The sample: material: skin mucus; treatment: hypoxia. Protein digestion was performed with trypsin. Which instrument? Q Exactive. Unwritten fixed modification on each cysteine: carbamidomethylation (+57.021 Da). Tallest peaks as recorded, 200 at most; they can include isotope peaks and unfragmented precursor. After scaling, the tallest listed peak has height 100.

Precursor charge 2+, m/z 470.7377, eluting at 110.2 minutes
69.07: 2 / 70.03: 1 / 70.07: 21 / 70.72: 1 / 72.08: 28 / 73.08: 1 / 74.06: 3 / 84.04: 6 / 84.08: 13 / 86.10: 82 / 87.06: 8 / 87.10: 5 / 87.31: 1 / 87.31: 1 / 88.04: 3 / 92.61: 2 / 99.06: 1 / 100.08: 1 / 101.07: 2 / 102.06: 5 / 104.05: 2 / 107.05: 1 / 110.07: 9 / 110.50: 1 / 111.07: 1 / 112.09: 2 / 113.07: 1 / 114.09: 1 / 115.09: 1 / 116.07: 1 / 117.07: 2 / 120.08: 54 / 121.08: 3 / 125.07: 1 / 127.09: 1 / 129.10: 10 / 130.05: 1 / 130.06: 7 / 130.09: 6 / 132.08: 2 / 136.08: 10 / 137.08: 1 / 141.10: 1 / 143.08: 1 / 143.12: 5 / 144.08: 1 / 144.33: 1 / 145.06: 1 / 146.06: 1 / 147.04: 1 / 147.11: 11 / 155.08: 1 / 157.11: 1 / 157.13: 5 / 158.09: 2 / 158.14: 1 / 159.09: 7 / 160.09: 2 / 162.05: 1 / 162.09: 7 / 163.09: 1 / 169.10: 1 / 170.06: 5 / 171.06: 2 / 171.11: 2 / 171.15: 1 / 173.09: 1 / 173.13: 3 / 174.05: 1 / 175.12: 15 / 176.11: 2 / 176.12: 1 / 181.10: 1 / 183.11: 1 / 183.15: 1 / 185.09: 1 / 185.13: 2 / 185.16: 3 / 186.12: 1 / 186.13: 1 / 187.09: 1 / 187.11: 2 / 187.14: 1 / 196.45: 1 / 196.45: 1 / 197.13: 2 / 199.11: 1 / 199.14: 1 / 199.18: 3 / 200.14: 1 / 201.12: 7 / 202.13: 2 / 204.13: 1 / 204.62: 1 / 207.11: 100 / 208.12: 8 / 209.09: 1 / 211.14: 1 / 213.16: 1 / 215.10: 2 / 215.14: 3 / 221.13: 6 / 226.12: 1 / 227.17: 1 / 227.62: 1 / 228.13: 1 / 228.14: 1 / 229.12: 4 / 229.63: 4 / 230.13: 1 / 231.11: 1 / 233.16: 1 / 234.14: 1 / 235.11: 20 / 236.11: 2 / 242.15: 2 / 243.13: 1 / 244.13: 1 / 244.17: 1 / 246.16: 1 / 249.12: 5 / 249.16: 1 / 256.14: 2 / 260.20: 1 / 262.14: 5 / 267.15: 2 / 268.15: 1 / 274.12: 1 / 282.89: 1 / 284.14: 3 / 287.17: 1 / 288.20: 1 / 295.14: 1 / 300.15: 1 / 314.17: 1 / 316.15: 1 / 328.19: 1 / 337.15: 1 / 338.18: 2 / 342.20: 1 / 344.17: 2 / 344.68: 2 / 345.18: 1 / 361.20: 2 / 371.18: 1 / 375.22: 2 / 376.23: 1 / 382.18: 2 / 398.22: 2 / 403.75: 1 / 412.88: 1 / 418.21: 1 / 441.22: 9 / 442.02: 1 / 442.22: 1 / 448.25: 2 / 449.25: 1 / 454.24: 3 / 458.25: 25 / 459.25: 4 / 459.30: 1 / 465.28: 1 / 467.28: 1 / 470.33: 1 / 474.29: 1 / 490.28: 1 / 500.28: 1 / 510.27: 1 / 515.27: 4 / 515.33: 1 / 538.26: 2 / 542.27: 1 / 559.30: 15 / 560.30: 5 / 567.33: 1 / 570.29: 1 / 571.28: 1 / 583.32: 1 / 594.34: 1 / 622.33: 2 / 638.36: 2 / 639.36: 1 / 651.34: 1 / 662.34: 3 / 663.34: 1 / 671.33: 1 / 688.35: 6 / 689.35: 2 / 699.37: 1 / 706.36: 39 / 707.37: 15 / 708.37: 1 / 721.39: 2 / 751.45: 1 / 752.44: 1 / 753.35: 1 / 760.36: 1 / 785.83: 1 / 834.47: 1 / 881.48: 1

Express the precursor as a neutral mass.
The neutral mass is 939.461 Da, from (m/z − 1.00728) × 2.

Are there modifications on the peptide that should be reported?
None to report.

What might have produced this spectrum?
* SFFTPWR | 99%

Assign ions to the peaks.
70.07: immonium P, 74.06: immonium T, 112.09: immonium R-NH3, 120.08: immonium F, 121.08: immonium F iso1, 157.11: y1-H2O, 158.09: y1-NH3, 159.09: immonium W, 160.09: immonium W iso1, 171.11: internal-TP-CO, 175.12: y1, 176.12: y1 iso1, 181.10: internal-TP-H2O, 199.11: internal-TP, 207.11: a2, 208.12: a2 iso1, 221.13: internal-FT-CO, 231.11: internal-FT-H2O, 235.11: b2, 236.11: b2 iso1, 249.12: internal-FT, 256.14: internal-PW-CO, 267.15: internal-FF-CO, 268.15: internal-FF-CO iso1, 284.14: internal-PW, 295.14: internal-FF, 344.17: y2-NH3, 344.68: y5-H2O++, 345.18: y5-H2O++ iso1, 361.20: y2, 382.18: b3, 418.21: y6-H2O++, 441.22: y3-NH3, 442.22: y3-NH3 iso1, 458.25: y3, 459.25: y3 iso1, 542.27: y4-NH3, 559.30: y4, 560.30: y4 iso1, 688.35: y5-H2O, 689.35: y5-H2O iso1, 706.36: y5, 707.37: y5 iso1, 708.37: y5 iso2

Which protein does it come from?
Eosinophil peroxidase-like (LOC115581872, A0A671V1D3), residues 554 to 560.